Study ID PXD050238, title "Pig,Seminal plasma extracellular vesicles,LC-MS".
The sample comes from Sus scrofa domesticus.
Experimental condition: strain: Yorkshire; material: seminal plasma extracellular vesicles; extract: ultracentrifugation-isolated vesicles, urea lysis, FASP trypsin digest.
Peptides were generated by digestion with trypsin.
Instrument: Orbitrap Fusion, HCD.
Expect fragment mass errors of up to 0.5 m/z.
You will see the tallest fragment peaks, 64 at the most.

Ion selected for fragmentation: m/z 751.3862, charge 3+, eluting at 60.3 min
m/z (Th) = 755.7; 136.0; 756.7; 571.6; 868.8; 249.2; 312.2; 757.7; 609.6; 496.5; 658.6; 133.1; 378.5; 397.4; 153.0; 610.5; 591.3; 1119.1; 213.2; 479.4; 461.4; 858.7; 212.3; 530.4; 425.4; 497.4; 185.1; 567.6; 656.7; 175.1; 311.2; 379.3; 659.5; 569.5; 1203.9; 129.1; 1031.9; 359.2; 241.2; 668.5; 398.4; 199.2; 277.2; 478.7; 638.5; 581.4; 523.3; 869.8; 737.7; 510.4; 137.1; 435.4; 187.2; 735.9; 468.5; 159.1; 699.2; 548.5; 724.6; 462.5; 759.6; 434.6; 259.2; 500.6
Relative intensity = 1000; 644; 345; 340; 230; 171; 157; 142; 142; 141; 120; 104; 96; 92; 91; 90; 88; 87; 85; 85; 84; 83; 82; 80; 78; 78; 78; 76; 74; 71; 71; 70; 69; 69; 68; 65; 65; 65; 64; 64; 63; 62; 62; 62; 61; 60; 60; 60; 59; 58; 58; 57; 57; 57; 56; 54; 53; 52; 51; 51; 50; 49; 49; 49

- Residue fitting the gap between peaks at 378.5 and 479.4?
  That is a gap of 100.9, so it matches threonine (T) (residue mass 101.0).

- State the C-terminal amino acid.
  The residue is lysine (K).

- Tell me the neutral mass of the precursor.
  Computed: 2251.137 Da. Method: (m/z − 1.00728) × 3.

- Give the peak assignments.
  m/z 571.6: y_5
m/z 658.6: y_6 +S
m/z 755.7: y_7 +P
m/z 868.8: y_8 +L
m/z 1031.9: y_9 +Y
m/z 378.5: b_3 +LYT
m/z 479.4: b_4 +T
m/z 737.7: y_7-H2O
m/z 548.5: b_5-H2O
m/z 759.6: b_7-H2O
m/z 858.7: b_8-H2O
m/z 1203.9: b_11-H2O
m/z 756.7: y_7 M+1
m/z 869.8: y_8 M+1

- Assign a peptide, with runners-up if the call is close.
  LYTTSPNVEESYLPSPDVLK - 99%

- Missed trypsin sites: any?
  Count: 0.

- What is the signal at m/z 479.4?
  The ion b_4 accounts for m/z 479.4: the first 4 residues (LYTT), charge 1+.

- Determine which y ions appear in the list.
  y5, y6, y7, y8 and y9.